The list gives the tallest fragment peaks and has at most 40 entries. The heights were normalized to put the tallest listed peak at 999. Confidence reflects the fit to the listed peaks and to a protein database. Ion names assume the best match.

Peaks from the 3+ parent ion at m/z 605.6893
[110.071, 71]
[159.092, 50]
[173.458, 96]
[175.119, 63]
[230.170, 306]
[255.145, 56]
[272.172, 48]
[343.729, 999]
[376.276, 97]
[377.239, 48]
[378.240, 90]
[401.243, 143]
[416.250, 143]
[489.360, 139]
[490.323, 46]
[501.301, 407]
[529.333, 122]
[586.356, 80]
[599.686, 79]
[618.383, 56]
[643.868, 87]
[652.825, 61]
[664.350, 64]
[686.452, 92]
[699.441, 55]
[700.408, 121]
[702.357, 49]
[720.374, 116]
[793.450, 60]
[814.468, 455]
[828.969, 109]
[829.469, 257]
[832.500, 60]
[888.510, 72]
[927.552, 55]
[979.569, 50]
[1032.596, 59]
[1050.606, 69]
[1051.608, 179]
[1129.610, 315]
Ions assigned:
ion	m/z
Imm-W	159.092
y1	175.119
tag ion	230.170
y2-NH3	255.145
y2	272.172
y4++	343.729
y5++	401.243
b1	416.250
y7++	501.301
b2	529.333
b3	586.356
precursor-H2O+++	599.686
y10++	643.868
y4	686.452
b4	699.441
y11++	700.408
b5	814.468
y6	888.510
b6	927.552
b8	1129.610
Matches:
#1 [TMT6plex]-WIGLDLSN[Deamidated]GK[TMT6plex]PR, 99%
Modified residues: a TMT 6/10/11-plex tag on the N-terminus, deamidation on N8 and a TMT 6/10/11-plex tag on K10 | Backbone bonds with an ion: 10 of 11 | Protein: T-complex protein 1 subunit alpha (TCP1, P17987) | Protein positions: 485-496 | Taxon: Homo sapiens

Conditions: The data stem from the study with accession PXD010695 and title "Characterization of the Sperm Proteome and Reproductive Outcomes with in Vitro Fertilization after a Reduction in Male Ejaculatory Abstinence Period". The sample was sourced from Homo sapiens. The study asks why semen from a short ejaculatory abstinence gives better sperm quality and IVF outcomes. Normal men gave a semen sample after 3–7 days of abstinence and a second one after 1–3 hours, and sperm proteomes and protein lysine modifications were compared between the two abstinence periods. Conditions of this sample: material: sperm from semen; clinical group: normal. Protein digestion was performed with trypsin. The peptide ions were fragmented by HCD; the mass spectrometer was Orbitrap Fusion.